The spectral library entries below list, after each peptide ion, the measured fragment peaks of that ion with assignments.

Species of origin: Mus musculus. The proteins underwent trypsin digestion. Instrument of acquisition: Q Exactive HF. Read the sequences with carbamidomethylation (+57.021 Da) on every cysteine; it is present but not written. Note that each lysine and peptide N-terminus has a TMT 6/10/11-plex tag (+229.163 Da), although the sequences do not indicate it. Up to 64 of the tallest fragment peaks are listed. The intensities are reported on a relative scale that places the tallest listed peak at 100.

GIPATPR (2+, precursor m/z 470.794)
110.072 9
112.087 13 imm(R-17)
115.087 15
116.071 6
140.082 21
141.102 5 internal PA-28
158.093 19 y1-17
169.097 14 internal PA
173.150 5
175.119 31 y1
175.157 4
176.160 6
186.153 3
188.160 8
199.108 3 internal TP
212.140 14
226.119 4
230.150 3
230.171 68 whole tag
247.197 4
252.135 7 internal PAT-18
255.145 58 y2-17
259.197 16 a1
270.145 15 internal PAT
272.172 24 y2
287.192 82 b1
312.167 7
330.234 20
338.183 4
343.254 5
356.193 8 y3-17
358.229 50
372.281 55 a2
376.276 5
384.246 7
400.276 100 b2
426.292 4
427.288 4
441.266 4
443.283 77
443.318 6
448.780 11
480.258 6
497.284 8
497.329 8 b3
523.300 3 y5-18
524.282 9 y5-17
540.371 18 a4
541.310 27 y5
568.367 42 b4
625.384 8
641.420 9 a5
651.401 4 b5-18
669.414 12 b5
711.416 5
738.427 5
739.428 8
741.437 7
765.429 5
768.442 3
782.452 18
783.452 24
785.462 17
786.462 18
Match probability: 0.99

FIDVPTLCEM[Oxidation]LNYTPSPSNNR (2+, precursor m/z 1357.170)
110.072 3
112.087 1 imm(R-17)
120.081 2 imm(F)
136.076 1 imm(Y)
138.055 4
158.093 2 y1-17
168.066 1
173.150 2
175.119 5 y1
175.157 2
176.160 3
181.098 2 internal PT-18
185.092 1 internal PS
186.153 2
188.160 3
199.108 2 internal PT
204.087 2
212.104 1
229.167 2
230.171 45 whole tag
248.181 1
289.162 1 y2
294.182 1
299.136 1 internal PSN
343.254 1
349.244 14 a1
373.119 2
376.276 6
377.239 31 b1
386.179 2 y3-17
403.205 1 y3
430.204 1
462.329 4 a2
490.324 12 b2
507.351 2
527.259 2
533.366 3
553.238 2
570.265 5 y5-17
585.274 1
587.292 5 y5
604.347 4
605.351 100 b3
657.298 1 y6-17
674.323 1 y6
676.424 6 a4
684.303 1
704.420 15 b4
754.348 4 y7-17
771.377 14 y7
801.469 1 b5
828.393 1
855.402 1 y8-17
872.424 3 y8
902.524 2 b6
1015.602 2 b7
1035.491 2 y9
1090.626 1
1149.529 2 y10
1262.613 2 y11
1345.643 2 y12-64
1634.719 1 y14-64
1945.925 3
1946.917 4
Match probability: 0.99

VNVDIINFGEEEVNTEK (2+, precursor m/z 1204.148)
102.056 1 imm(E)
110.072 6
120.081 3 imm(F)
136.076 2
138.055 2
169.134 1
173.150 3
175.119 3
175.156 2
176.160 6
186.153 3
187.072 1 internal GE
188.160 6
201.123 2
214.119 4 internal NV
214.309 1
214.320 1
228.135 2 internal IN
229.167 3
230.171 87 whole tag
259.093 1 internal EE
262.119 2 internal NF
301.244 19 a1
329.146 5 internal NVD
329.239 26 b1
376.276 33 y1
415.288 4 a2
442.230 1 internal NVDI
443.282 32 b2
487.310 1 y2-18
505.319 12 y2
514.356 12 a3
531.299 1
542.351 10 b3
559.380 1
585.394 3
602.334 1
606.368 10 y3
640.354 2 b4-17
656.379 2
657.378 100 b4
702.395 1 y4-18
703.383 4 y4-17
720.411 16 y4
742.463 5 a5
770.463 28 b5
819.479 7 y5
855.554 3 a6
883.545 11 b6
930.520 1
948.518 5 y6
969.594 3 a7
997.592 11 b7
1026.609 1
1059.553 1 y7-18
1077.562 3 y7
1117.661 1
1144.655 1 b8
1145.664 1 b8 isotope
1263.635 5 y9
1410.694 3 y10
1507.725 1 y11-17
1524.739 3 y11
1588.809 1 b12
Match probability: 0.99

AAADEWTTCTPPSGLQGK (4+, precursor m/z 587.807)
101.072 11 imm(Q)
102.055 6 imm(E)
110.072 5
119.082 5
132.081 8
133.043 5 imm(C(cam))
143.118 8 internal GL-28
153.066 4
157.097 5 internal PS-28
159.092 81 imm(W)
167.081 4 internal PS-18
167.118 4 internal PP-28
169.061 5
171.077 8
171.113 8 internal GL
185.092 13 internal PS
187.087 8
188.160 4
195.113 6 internal PP
199.108 4 internal TP
217.152 5 y2^2+
222.123 5
224.103 8 internal PSG-18
230.170 44 whole tag
242.114 11 internal PSG
254.113 5
264.134 6 internal PPS-18
272.177 14
272.668 4 y3-17^2+
273.213 5 a1
282.145 8 internal PPS
301.208 12 b1
321.156 9
327.202 7
339.166 15 internal PPSG
372.245 18 b2
376.276 32 y1
415.288 4 a3
424.256 11
432.295 4
433.298 100 y2
443.282 16 b3
452.249 5 internal PPSGL
458.277 7 y7^2+
469.276 4
506.804 29 y8^2+
543.343 4 y3-18
544.330 23 y3-17
558.309 83 b4
561.357 40 y3
580.310 4 internal PPSGLQ
659.358 19 a5
674.441 5 y4
686.350 4
687.352 94 b5
731.463 9 y5
818.495 12 y6
827.411 16
845.426 21
873.431 20 b6
915.548 14 y7
956.472 6 b7-18
974.476 5 b7
1012.601 8 y8
Match probability: 0.99